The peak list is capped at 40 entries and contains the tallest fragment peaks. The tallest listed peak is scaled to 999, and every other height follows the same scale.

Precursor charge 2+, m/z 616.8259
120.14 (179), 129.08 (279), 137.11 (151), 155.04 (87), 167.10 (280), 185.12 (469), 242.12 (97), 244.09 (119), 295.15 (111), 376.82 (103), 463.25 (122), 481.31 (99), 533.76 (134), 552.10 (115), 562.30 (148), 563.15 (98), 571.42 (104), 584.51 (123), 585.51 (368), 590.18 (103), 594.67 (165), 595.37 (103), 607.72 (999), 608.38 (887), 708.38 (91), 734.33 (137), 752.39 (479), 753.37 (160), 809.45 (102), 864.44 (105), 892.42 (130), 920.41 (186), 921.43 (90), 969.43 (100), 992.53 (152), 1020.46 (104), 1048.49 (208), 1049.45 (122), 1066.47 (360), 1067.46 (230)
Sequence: R[+10.0083]PC[+57.0215]TLNPAQR[+10.0083]
Est. probability: 0.99
Molecular formula: C37[13C]12H85N11[15N]8O15S
Calculated mass: 1231.6359 Da
Explained intensity: 58%
Bond coverage: 8 of 9
Protein: Protein CBFA2T3 (CBFA2T3, O75081)
Species: Homo sapiens
Observed mass: 1231.637 Da
Order not fixed by the main ion series: P7-A8
Ions assigned:
185.12,y1+
481.31,y4+
595.37,y5+
708.38,y6+
809.45,y7+
969.43,y8+
1066.47,y9+
533.76,y9++
752.39,b6+
376.82,b6++
920.41,b8+
1048.49,b9+
167.10,y1-H2O+
295.15,y2-H2O+
463.25,y4-H2O+
734.33,b6-H2O+
892.42,a8+
1020.46,a9+
607.72,precursor-H2O++
753.37,b6+ 13C
921.43,b8+ 13C
1067.46,y9+ 13C

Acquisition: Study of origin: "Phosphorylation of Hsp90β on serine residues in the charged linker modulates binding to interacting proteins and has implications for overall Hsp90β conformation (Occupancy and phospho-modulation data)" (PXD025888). Taxonomy: Homo sapiens. MS/MS acquired on Orbitrap Fusion. Expect fragment mass errors of up to 0.5 m/z.